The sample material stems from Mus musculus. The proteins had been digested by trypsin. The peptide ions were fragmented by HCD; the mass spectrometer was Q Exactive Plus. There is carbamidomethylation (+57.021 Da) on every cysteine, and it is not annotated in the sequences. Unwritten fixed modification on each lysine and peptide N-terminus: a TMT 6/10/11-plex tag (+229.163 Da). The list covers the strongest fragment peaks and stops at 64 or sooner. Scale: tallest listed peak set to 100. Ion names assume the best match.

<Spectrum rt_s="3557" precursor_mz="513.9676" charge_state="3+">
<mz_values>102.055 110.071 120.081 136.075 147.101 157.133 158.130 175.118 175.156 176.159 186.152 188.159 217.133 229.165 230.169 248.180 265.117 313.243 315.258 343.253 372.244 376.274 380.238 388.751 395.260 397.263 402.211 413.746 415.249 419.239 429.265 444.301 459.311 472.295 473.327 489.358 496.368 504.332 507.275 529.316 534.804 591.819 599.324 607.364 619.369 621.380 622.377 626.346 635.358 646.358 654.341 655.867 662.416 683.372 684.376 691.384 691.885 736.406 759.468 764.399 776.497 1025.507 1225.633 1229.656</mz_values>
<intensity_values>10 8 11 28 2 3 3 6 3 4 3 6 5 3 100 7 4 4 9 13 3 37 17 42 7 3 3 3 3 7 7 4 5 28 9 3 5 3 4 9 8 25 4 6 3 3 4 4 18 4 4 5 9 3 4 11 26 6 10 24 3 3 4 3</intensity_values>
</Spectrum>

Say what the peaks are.
376.274  y1
776.497  y4
388.751  y4^2+
534.804  y6^2+
599.324  y7^2+
343.253  b1
472.295  b2
635.358  b3
764.399  b4
662.416  y3-17
759.468  y4-17
380.238  y4-17^2+
315.258  a1
444.301  a2
607.364  a3
736.406  a4
102.055  immonium E
120.081  immonium F
136.075  immonium Y
230.169  tag ion

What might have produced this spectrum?
* IEYEPFRK: firm

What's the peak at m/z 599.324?
m/z 599.324 is due to y7^2+, that is, the last 7 residues (EYEPFRK), charge 2+.

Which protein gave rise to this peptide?
Probable ATP-dependent RNA helicase DDX46 (Ddx46, Q569Z5), residues 326 to 333.

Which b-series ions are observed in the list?
b1, b2, b3 and b4.

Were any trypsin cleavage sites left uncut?
1, namely after R7.